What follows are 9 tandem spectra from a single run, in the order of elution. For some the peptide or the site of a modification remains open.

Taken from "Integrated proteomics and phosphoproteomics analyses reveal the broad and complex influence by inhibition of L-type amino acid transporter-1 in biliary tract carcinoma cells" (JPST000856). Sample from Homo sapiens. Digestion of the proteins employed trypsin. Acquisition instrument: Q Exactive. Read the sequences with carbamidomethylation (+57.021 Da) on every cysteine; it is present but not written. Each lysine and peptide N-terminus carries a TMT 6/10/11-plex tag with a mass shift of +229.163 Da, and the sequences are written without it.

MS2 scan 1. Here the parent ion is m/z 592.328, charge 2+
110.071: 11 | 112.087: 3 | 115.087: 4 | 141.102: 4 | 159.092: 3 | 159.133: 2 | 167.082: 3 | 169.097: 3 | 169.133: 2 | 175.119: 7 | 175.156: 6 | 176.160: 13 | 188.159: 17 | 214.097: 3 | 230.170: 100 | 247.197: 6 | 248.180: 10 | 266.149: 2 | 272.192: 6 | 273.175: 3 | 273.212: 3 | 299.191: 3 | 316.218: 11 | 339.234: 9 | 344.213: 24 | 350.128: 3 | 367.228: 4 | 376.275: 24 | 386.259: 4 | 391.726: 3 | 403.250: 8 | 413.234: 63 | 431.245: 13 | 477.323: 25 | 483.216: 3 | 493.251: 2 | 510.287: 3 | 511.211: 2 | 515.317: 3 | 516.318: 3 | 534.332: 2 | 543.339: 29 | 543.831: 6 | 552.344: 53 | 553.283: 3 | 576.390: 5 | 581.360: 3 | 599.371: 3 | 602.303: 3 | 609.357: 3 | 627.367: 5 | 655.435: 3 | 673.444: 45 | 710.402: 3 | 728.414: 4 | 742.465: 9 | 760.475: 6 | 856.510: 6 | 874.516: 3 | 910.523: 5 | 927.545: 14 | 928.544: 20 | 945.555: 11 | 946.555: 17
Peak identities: cleaved tag = 230.170, b3-H3PO4 = 413.234, y4 = 673.444, prec-H3PO4++ = 543.339, b2 = 344.213, y1 = 376.275, a2 = 316.218, y5-H3PO4 = 742.465, y4-H2O = 655.435, b6-H3PO4 = 710.402, a3 = 483.216, b3 = 511.211
Candidate: GGS[+79.9663]TVPK (prob. 75%) / GGST[+79.9663]VPK (prob. 5%) / anything else (prob. 20%)

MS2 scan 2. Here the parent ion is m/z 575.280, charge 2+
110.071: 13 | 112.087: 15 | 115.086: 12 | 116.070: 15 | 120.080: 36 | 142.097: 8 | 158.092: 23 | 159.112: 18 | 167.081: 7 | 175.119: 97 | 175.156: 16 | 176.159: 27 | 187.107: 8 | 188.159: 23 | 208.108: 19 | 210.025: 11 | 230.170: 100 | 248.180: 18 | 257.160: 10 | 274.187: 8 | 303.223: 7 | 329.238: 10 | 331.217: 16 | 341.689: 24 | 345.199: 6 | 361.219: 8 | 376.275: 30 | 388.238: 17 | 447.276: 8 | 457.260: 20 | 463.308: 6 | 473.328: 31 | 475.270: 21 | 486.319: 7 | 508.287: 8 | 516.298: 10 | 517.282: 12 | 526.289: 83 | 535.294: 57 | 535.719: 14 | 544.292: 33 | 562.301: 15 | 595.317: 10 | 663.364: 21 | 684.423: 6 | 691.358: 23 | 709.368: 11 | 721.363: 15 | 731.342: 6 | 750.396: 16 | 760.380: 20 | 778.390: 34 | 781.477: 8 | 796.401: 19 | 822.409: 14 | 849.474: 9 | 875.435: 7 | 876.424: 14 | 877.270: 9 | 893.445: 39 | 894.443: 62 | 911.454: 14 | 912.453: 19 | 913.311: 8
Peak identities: cleaved tag = 230.170, y1 = 175.119, prec-H3PO4++ = 526.289, imm(F) = 120.080, b6-H3PO4 = 778.390, b4-H3PO4 = 544.292, b5-H3PO4 = 691.358, y1-NH3 = 158.092, b3-H3PO4 = 457.260, b2 = 388.238, b1 = 331.217, imm(R-NH3) = 112.087, y7-H3PO4 = 721.363, y2-NH3 = 257.160, y5 = 595.317, y2 = 274.187, y4 = 508.287, y3 = 361.219, a1 = 303.223
Candidate: TGS[+79.9663]SFSVR (prob. 60%) / TGSS[+79.9663]FSVR (prob. 30%)

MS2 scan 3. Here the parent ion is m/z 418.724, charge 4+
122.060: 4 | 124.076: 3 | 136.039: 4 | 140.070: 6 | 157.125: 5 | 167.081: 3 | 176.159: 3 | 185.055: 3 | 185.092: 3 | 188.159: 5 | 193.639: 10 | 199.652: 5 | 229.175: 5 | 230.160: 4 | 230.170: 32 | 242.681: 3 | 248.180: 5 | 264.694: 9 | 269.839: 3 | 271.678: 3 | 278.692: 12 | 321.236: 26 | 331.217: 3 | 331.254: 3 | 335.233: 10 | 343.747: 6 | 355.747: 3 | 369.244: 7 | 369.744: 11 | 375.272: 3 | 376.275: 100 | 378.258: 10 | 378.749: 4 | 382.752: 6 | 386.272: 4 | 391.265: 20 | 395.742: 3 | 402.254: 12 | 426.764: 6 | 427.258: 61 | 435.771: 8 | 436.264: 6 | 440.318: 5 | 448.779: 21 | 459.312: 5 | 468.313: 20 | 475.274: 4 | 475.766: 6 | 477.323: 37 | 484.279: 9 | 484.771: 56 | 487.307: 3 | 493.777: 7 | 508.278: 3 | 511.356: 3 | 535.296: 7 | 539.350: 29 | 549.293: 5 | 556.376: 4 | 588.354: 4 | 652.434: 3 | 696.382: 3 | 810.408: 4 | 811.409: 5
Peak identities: y1 = 376.275, b6-H3PO4++ = 427.258, b7-H3PO4++ = 484.771, y2 = 477.323, cleaved tag = 230.170, b3-NH3 = 539.350, b2-NH3 = 468.313, b3++ = 278.692, b5-H3PO4++ = 369.744, b1++ = 193.639, b4++ = 335.233, y2-H2O = 459.312, b8-H3PO4++ = 549.293, y3-H2O = 588.354, b3 = 556.376, b1 = 386.272, y2-H2O++ = 230.160, b4-NH3 = 652.434
Candidate: RVALS[+79.9663]DDETK (prob. 99%)
Calculated monoisotopic mass: 1670.8646 Da | Order not shown by the fragments: V2-A3, S5-E8

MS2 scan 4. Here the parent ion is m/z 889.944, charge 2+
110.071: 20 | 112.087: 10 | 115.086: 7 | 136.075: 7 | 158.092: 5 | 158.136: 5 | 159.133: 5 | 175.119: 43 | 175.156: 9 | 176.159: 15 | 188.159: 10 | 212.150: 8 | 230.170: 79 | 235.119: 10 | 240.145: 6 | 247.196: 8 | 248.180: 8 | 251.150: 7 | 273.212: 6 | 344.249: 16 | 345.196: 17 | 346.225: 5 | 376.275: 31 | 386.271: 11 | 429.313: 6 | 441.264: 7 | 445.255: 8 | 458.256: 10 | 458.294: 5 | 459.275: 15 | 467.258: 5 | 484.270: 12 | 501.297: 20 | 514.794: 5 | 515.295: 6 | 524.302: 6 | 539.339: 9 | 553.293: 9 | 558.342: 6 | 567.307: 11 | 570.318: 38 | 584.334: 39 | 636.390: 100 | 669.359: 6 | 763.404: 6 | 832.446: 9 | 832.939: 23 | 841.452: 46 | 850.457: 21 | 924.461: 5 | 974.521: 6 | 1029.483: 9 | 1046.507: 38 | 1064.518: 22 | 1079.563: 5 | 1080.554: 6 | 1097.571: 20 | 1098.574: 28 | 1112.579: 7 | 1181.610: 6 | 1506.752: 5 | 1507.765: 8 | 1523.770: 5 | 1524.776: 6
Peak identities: cleaved tag = 230.170, y1 = 175.119, b3-H3PO4 = 584.334, y9 13C = 1098.574, y9 = 1097.571, b2 = 501.297, imm(H) = 110.071, b1 = 345.196, b2-NH3 = 484.270, b6-H3PO4++ = 458.256, imm(R-NH3) = 112.087, PPHL internal = 445.255, imm(Y) = 136.075, y9-NH3 = 1080.554, PPHLL internal = 558.342, b7-H3PO4++ 13C = 515.295, y1-NH3 = 158.092, b7-H3PO4++ = 514.794, y9-H2O = 1079.563
Candidate: DRT[+79.9663]PPHLLYSDR (prob. 99%)
Calculated monoisotopic mass: 1777.8715 Da | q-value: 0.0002 | Order not shown by the fragments: P4-D11

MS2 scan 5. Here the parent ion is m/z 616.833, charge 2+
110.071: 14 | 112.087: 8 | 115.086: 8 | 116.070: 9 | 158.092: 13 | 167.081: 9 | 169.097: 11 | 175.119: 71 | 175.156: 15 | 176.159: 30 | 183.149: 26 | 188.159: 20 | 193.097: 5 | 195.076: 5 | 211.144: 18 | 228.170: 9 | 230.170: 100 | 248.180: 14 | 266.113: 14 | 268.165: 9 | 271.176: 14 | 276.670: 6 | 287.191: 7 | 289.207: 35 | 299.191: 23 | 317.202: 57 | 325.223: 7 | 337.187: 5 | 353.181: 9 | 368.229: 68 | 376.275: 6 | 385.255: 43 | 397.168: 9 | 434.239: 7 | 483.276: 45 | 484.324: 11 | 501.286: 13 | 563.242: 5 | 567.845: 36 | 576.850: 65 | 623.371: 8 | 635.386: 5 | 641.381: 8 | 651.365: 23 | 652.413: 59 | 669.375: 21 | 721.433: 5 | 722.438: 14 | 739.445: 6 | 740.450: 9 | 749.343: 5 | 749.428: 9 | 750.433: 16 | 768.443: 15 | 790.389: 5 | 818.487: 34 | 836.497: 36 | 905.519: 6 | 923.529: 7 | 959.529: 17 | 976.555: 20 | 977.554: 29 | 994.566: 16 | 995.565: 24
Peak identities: cleaved tag = 230.170, y1 = 175.119, y3-NH3 = 368.229, y6 = 652.413, b3-H3PO4 = 483.276, y3 = 385.255, prec-H3PO4++ = 567.845, y8 = 836.497, y8-H2O = 818.487, b5-H3PO4 = 651.365, b6-H3PO4 = 750.433, y2-NH3 = 271.176, y1-NH3 = 158.092, y4 = 484.324, b1 = 397.168, PAV internal = 268.165, PSPA internal = 353.181, imm(R-NH3) = 112.087, y7 = 739.445, y7-H2O = 721.433, b5 = 749.343, y6-NH3 = 635.386, b3-H2O = 563.242
Candidate: S[+79.9663]PSPAVPLR (prob. 95%)
Calculated monoisotopic mass: 1231.6529 Da | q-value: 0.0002 | Order not shown by the fragments: P4-A5, P7-L8

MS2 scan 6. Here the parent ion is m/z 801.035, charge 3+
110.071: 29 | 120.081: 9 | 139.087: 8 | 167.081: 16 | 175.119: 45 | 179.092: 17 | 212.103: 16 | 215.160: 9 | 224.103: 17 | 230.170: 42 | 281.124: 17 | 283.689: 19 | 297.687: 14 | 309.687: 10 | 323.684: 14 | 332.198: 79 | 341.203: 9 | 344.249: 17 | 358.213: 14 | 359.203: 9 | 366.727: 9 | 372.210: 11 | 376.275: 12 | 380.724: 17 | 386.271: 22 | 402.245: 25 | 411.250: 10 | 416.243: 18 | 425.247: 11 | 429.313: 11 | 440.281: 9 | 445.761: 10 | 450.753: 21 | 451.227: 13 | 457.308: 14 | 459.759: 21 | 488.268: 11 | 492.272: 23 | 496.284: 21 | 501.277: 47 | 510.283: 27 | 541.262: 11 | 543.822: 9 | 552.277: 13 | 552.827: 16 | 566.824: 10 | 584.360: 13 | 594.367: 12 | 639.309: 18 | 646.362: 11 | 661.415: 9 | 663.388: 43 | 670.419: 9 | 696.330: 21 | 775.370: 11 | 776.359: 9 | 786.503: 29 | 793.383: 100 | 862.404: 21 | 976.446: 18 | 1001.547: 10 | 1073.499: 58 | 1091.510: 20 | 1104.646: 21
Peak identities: y7 = 793.383, b4-H3PO4++ = 332.198, y10-H3PO4 = 1073.499, y1 = 175.119, b4-H3PO4 = 663.388, cleaved tag = 230.170, imm(H) = 110.071, b8-H3PO4++ = 510.283, b1 = 386.271, y8-H3PO4 = 862.404, b7-H3PO4++ = 459.759, y6 = 696.330, y9-H3PO4 = 976.446, y5 = 639.309, b6-H3PO4++ = 416.243, b5-H3PO4++ = 380.724, PN internal = 212.103, b3++ = 297.687, b2 = 457.308, y4 = 552.277, y3 = 451.227, b3 = 594.367, a2 = 429.313, y7-H2O = 775.370, b9-H3PO4++ = 566.824, y7-NH3 = 776.359, imm(F) = 120.081, b2-NH3 = 440.281
Candidate: RAHS[+79.9663]PASTLPNS[+79.9663]PGSTFER (prob. 98%)
Calculated monoisotopic mass: 2400.0827 Da | Order not shown by the fragments: S4-S12, F17-E18

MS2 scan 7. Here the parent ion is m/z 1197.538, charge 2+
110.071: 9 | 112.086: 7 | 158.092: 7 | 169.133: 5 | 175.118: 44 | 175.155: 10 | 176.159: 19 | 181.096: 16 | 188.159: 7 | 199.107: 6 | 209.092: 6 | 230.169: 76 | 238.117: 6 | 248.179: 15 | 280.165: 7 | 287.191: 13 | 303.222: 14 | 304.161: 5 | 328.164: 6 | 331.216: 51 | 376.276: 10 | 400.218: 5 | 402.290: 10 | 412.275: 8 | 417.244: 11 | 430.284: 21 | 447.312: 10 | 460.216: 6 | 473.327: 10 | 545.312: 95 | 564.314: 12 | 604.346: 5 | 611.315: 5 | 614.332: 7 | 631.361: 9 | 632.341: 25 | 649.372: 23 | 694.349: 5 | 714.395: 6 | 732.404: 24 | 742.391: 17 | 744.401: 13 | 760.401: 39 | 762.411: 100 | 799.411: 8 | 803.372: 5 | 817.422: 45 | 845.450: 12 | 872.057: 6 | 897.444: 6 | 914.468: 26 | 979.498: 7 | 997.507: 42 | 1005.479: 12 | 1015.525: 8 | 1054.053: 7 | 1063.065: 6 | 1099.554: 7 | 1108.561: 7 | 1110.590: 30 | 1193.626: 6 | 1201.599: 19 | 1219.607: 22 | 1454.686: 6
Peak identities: y6 = 762.411, b3 = 545.312, cleaved tag = 230.169, b1 = 331.216, b6 = 817.422, y1 = 175.118, b8-H3PO4 = 997.507, b5 = 760.401, b7 = 914.468, b4 = 632.341, a5 = 732.404, b2 = 430.284, y10-H3PO4 = 1201.599, b5-H2O = 742.391, PT-H2O internal = 181.096, a1 = 303.222, y6-H2O = 744.401, y8-H3PO4 = 1005.479, y4 = 564.314, y7-H3PO4 = 845.450, y3 = 417.244, a2 = 402.290, b2-H2O = 412.275, b6-H2O = 799.411, y1-NH3 = 158.092, imm(R-NH3) = 112.086, b4-H2O = 614.332, PT internal = 199.107, b7-NH3 = 897.444, b10-H3PO4 = 1193.626, y2 = 304.161, y3-NH3 = 400.218, a4 = 604.346
Candidate: TVDSQGPT[+79.9663]PVCT[+79.9663]PTFLER (prob. 95%)
Calculated monoisotopic mass: 2393.0578 Da | Order not shown by the fragments: T8-T12, P13-T14

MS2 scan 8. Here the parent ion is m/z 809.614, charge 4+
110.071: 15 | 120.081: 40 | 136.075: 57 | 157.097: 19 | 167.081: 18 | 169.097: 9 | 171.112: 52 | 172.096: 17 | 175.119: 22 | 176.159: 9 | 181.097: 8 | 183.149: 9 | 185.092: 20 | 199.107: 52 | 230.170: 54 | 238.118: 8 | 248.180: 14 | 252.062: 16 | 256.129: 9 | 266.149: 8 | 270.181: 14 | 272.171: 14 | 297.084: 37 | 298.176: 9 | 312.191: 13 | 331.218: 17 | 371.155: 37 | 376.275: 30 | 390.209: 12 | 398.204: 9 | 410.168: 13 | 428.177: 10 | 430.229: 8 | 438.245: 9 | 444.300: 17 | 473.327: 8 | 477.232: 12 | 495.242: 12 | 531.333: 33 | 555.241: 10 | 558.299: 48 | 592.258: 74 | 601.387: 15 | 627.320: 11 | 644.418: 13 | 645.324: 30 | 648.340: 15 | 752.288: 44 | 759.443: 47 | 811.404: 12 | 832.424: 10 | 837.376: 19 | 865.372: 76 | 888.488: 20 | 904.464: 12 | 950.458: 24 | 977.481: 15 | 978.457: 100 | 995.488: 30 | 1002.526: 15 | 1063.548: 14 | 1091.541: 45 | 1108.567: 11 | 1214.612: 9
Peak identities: imm(Y) = 136.075, cleaved tag = 230.170, y6 = 558.299, b5 = 759.443, imm(F) = 120.081, PTGD internal = 371.155, b3 = 531.333, y11-H3PO4 = 995.488, y1 = 175.119, b6 = 888.488, b1 = 331.218, b2 = 444.300, b7 = 1002.526, b4 = 644.418, y9-H3PO4 = 811.404, y4 = 390.209, y7-H3PO4 = 627.320, PSPTGD internal = 555.241, b9-CH4SO = 1214.612, PTG internal = 256.129, PTG-H2O internal = 238.118
Candidate: TISIDENM[+15.9949]EPSPTGDFYPSPSS[+79.9663]PAAGSR (prob. 30%) / TISIDENM[+15.9949]EPSPTGDFYPS[+79.9663]PSSPAAGSR (prob. 30%) / TISIDENM[+15.9949]EPSPTGDFYPSPS[+79.9663]SPAAGSR (prob. 10%) / TISIDENM[+15.9949]EPSPTGDFY[+79.9663]PSPSSPAAGSR (prob. 10%) / anything else (prob. 20%)

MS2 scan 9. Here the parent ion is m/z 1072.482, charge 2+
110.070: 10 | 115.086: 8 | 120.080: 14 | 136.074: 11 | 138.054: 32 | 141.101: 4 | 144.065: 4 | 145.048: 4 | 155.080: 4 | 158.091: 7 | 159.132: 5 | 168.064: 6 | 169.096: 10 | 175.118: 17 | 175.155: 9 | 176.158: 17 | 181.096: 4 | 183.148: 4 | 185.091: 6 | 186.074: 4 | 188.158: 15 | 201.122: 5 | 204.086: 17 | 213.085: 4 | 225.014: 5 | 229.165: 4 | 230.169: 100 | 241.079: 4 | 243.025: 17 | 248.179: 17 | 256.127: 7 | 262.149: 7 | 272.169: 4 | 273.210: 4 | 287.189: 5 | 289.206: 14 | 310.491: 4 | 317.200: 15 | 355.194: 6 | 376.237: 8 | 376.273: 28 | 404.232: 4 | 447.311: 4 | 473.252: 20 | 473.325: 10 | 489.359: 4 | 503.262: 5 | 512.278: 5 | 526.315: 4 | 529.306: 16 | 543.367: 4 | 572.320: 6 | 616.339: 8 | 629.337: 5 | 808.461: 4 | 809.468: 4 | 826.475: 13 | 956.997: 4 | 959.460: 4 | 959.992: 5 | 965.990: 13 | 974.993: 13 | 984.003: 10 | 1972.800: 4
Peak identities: cleaved tag = 230.169, b3-H3PO4 = 473.252, y1 = 175.118, y5 = 529.306, b1 = 317.200, a1 = 289.206, y8 = 826.475, imm(Y) = 136.074, y6 = 616.339, a2 = 376.237, y2 = 262.149, y1-NH3 = 158.091, SPA internal = 256.127, b4-H3PO4 = 572.320, SPAV internal = 355.194, y5-NH3 = 512.278, b5-H3PO4 = 629.337, b2 = 404.232, y8-H2O 13C = 809.468, y8-H2O = 808.461
Candidate: SSS[+79.9663]VGSSS[+79.9663]SYPISPAVSR (prob. 25%) / SSS[+79.9663]VGS[+79.9663]SSSYPISPAVSR (prob. 20%) / SSS[+79.9663]VGSS[+79.9663]SSYPISPAVSR (prob. 20%) / SSS[+79.9663]VGSSSS[+79.9663]YPISPAVSR (prob. 20%) / anything else (prob. 15%)